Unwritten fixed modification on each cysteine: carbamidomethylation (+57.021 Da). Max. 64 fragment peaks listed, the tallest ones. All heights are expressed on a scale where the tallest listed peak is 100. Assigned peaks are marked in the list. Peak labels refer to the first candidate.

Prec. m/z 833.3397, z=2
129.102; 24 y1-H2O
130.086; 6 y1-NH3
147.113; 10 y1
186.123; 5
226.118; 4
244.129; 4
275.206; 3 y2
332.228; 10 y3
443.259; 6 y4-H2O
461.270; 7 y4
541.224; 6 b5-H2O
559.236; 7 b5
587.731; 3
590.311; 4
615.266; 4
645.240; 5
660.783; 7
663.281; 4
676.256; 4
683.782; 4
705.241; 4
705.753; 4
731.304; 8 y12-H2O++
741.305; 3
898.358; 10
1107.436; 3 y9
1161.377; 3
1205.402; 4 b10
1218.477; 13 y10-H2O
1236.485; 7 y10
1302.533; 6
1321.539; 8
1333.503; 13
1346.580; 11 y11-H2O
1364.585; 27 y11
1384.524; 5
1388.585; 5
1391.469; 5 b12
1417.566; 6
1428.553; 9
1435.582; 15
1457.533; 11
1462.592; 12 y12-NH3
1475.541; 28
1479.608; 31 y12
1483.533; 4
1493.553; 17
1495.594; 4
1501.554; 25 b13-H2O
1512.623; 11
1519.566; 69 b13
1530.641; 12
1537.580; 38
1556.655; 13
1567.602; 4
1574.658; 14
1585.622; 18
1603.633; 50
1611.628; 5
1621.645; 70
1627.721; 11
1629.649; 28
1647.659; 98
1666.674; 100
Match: ADDKETCFAEEGKK plus a calcium ion in place of two protons (+37.947 Da), site not determined
Assignment confidence: 0.90
Species: Homo sapiens

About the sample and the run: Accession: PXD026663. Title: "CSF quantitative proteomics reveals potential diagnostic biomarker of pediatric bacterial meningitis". The sample comes from Homo sapiens. Recorded for this sample: material: cerebrospinal fluid. Proteolysis was carried out with trypsin. Analysis was carried out on Q Exactive. Multiply charged fragments may be listed at their singly charged m/z, since the data were charge-deconvoluted.